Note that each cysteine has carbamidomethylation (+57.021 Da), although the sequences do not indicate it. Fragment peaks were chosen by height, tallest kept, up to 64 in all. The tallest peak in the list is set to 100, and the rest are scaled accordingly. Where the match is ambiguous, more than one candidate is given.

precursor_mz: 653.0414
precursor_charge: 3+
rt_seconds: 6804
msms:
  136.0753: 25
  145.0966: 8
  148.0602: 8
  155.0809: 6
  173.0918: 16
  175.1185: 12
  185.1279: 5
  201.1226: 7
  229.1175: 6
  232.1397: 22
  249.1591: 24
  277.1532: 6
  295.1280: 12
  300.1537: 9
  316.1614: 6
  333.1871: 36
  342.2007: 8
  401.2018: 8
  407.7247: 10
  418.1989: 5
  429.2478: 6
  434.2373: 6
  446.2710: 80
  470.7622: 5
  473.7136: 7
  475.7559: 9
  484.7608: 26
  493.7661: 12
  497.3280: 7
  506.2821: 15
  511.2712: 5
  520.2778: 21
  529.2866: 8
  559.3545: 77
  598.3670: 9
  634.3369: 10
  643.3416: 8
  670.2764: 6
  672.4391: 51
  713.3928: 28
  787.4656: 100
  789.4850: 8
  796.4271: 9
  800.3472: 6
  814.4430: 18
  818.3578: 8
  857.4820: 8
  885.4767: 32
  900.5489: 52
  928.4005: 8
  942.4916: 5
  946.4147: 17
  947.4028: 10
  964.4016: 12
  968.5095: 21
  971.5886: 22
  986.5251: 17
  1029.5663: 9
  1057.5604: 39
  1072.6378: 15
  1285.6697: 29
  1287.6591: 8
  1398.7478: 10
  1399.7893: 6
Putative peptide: LRNITDTATALDLILTGR
Certainty: 0.99
Chemical formula: C84H149N25O28
Error: +1.0 ppm
Cleavages seen: 13 of 17
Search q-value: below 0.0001
Species: Bacillus atrophaeus
Precursor neutral mass: 1956.102 Da
Order taken from the database: L1-T5
Annotated peaks:
int. TA-CO	145.0966
int. TA-H2O	155.0809
int. TA	173.0918
y1	175.1185
int. AL	185.1279
int. LD-CO	201.1226
int. LD	229.1175
y2	232.1397
int. ALD	300.1537
y3-NH3	316.1614
y3	333.1871
int. LDL	342.2007
int. TALD	401.2018
b7 2+	407.7247
y4-NH3	429.2478
b8-H2O 2+	434.2373
y4	446.2710
b9-H2O 2+	484.7608
b9 2+	493.7661
b10-H2O 2+	520.2778
b10 2+	529.2866
y5	559.3545
b5	598.3670
b12-H2O 2+	634.3369
b12 2+	643.3416
y6	672.4391
b6	713.3928
y7	787.4656
b7-H2O	796.4271
b7	814.4430
a8	857.4820
b8	885.4767
y8	900.5489
b9-H2O	968.5095
y9	971.5886
b9	986.5251
a10	1029.5663
b10	1057.5604
y10	1072.6378
b12	1285.6697
b13	1398.7478

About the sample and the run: Species sampled: Bacillus atrophaeus ATCC 9372. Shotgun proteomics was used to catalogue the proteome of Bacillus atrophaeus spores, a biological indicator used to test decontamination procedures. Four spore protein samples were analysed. Conditions of this sample: strain: ATCC 9372; material: spores; extract: SDS-PAGE single band, trypsin digest. Peptides were produced with trypsin as the protease. Spectrometer: Q Exactive HF.